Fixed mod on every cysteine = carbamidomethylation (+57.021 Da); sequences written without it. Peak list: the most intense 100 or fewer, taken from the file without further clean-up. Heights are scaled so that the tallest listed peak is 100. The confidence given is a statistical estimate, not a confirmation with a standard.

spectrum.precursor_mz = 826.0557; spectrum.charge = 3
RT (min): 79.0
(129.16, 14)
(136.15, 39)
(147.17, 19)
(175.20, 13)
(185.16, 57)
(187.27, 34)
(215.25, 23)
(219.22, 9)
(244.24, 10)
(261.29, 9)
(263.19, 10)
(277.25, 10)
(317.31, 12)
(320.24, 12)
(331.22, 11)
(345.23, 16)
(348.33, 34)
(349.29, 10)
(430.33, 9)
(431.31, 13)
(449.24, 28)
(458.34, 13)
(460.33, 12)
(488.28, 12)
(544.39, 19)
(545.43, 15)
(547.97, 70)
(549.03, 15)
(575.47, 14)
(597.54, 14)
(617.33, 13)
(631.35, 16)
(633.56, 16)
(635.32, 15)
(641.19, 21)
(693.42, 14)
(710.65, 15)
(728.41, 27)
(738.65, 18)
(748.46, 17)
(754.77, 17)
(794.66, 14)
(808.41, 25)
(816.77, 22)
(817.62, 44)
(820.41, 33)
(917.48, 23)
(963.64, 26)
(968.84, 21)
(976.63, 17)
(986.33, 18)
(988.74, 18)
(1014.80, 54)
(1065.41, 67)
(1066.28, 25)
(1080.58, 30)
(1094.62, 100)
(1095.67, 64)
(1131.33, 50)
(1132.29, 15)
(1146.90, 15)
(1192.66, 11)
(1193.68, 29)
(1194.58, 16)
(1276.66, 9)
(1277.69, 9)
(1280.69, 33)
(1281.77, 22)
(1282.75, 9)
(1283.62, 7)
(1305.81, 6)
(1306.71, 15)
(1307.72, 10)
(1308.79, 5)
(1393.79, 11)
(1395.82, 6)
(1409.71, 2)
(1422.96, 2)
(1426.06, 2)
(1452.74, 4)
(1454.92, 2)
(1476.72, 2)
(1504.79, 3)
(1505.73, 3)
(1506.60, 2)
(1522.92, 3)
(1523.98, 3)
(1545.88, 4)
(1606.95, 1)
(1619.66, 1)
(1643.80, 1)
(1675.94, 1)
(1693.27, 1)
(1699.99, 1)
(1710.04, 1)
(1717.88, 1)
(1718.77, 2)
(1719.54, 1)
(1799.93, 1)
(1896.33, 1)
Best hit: (+26)-TGYTGEDGFEISVPDEHAVDLAK
Certainty: strong, 85%
Also possible: none
PTMs: an acetaldehyde adduct on the N-terminus
Theoretical neutral mass: 2475.1442 Da
Precursor mass error: +0.4 ppm
Intensity explained: 53%
Observed mass: 2475.145 Da
Annotated peaks:
* 1094.62 = y10
* 547.97 = y10++
* 1065.41 = y20++
* 1095.67 = y10 13C
* 185.16 = b2
* 1014.80 = y19++
* 136.15 = immonium Y
* 348.33 = b3
* 820.41 = prec-H2O+++
* 1280.69 = y12
* 1193.68 = y11
* 449.24 = b4
* 1281.77 = y12 13C
* 641.19 = y12++
* 147.17 = y1
* 986.33 = y18++
* 633.56 = b12-H2O++
* 1194.58 = y11 13C
* 710.65 = y20+++
* 635.32 = b6
* 545.43 = y5
* 1146.90 = y21++
* 129.16 = y1-H2O
* 597.54 = y11++
* 617.33 = b6-H2O
* 431.31 = b4-H2O
* 320.24 = a3
* 488.28 = b5-H2O
* 331.22 = y3
* 1393.79 = y13
* 1283.62 = b12
* 1505.73 = y14-NH3
* 1504.79 = y14-H2O
* 1522.92 = y14
* 1506.60 = y14-NH3 13C

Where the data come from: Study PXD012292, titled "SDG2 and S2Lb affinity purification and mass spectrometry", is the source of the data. Taxon: Arabidopsis thaliana. Recorded for this sample: material: seedlings; time: 10 days old. The protease used was trypsin. The mass spectrometer used for acquisition was Orbitrap Fusion. Fragment tolerance: 0.5 m/z.